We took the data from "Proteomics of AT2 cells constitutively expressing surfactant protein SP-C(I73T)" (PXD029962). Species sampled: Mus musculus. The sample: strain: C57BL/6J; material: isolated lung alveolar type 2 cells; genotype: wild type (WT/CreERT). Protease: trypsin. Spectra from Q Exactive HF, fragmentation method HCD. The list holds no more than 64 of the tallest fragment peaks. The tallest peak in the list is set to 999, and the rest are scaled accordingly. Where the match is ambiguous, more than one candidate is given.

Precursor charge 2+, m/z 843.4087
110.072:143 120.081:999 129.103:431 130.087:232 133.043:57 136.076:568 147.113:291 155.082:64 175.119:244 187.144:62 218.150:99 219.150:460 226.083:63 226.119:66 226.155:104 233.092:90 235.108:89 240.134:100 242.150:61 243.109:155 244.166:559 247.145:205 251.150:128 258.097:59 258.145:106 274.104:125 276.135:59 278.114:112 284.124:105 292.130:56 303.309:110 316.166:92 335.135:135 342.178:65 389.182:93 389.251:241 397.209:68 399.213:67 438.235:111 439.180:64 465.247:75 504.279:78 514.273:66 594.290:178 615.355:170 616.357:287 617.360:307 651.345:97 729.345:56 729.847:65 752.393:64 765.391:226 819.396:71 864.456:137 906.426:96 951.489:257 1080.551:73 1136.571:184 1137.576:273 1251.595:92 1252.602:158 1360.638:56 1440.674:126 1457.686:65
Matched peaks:
immonium F: 120.081
y1: 175.119
a2: 219.150
b2: 247.145
internal-TN(deam)G: 274.104
b3-H2O: 316.166
y3: 389.251
y4: 504.279
y5: 651.345
y6: 765.391
y7: 864.456
y8: 951.489
y10: 1136.571
y11: 1251.595
Call: VFSTN(deam)GQSVNFDTIR (confidence 0.99)
Monoisotopic mass: 1684.8057 Da; Precursor error: -1.7 ppm; Protein: Pulmonary surfactant-associated protein A (Sftpa1, P35242); Organism: Mus musculus; Measured neutral mass: 1684.803 Da; Order not fixed by the main ion series: V1-F2, S3-T4, G6-Q7, T13-I14